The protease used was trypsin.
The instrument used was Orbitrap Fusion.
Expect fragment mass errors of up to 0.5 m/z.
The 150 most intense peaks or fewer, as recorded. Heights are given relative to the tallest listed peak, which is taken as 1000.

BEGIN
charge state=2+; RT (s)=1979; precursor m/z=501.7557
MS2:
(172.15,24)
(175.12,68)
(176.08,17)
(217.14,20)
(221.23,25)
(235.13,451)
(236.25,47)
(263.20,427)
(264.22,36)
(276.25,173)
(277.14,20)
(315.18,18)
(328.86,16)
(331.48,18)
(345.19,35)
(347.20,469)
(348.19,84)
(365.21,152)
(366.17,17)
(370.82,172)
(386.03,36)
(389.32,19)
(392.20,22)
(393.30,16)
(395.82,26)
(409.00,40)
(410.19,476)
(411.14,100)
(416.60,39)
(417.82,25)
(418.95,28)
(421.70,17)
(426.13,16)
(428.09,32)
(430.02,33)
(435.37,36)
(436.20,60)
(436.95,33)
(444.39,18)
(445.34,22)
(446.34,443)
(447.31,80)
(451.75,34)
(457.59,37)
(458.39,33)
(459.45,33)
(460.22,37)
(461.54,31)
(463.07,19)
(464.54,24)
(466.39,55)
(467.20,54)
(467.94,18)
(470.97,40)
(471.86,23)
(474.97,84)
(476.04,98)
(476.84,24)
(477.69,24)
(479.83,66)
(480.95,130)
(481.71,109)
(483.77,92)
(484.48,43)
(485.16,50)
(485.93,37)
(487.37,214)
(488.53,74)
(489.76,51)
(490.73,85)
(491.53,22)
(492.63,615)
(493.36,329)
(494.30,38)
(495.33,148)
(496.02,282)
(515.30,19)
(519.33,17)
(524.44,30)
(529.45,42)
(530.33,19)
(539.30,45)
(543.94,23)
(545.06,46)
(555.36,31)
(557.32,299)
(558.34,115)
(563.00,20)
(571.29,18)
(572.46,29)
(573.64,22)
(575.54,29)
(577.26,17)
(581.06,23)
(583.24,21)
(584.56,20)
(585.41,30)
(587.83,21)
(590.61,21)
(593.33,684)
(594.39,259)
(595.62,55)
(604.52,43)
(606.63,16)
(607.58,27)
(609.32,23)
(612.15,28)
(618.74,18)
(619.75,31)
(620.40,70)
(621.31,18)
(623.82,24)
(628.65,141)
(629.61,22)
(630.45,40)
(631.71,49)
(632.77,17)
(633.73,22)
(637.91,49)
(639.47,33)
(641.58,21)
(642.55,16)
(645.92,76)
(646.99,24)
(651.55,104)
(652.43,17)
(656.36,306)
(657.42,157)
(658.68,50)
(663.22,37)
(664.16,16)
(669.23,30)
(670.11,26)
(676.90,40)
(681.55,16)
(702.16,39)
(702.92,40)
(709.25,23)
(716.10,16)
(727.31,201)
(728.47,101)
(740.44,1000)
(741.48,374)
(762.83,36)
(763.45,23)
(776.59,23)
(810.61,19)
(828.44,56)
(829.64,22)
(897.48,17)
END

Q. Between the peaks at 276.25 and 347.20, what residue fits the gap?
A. The separation is 70.95, consistent with alanine (A) at residue mass 71.04.

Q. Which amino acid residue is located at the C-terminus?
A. Arginine (R)

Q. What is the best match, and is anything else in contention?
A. DFFFVATR, probability 0.99

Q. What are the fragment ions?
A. [(740.44, "y6"), (593.33, "y5"), (492.63, "p-H2O 2+"), (410.19, "b3"), (347.20, "y3"), (235.13, "a2"), (446.34, "y4"), (263.20, "b2"), (741.48, "y6 isotope"), (656.36, "b5"), (557.32, "b4"), (594.39, "y5 isotope"), (727.31, "b6"), (276.25, "y2"), (370.82, "y6 2+"), (657.42, "b5 isotope"), (558.34, "b4 isotope"), (728.47, "b6 isotope"), (411.14, "b3 isotope"), (447.31, "y4 isotope"), (175.12, "y1"), (828.44, "b7"), (539.30, "b4-H2O"), (392.20, "b3-H2O")]

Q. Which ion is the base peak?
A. The annotation at m/z 740.44 is y6, which stands for the last 6 residues (FFVATR), charge 1+.

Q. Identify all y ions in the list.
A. y1, y2, y3, y4, y5 and y6.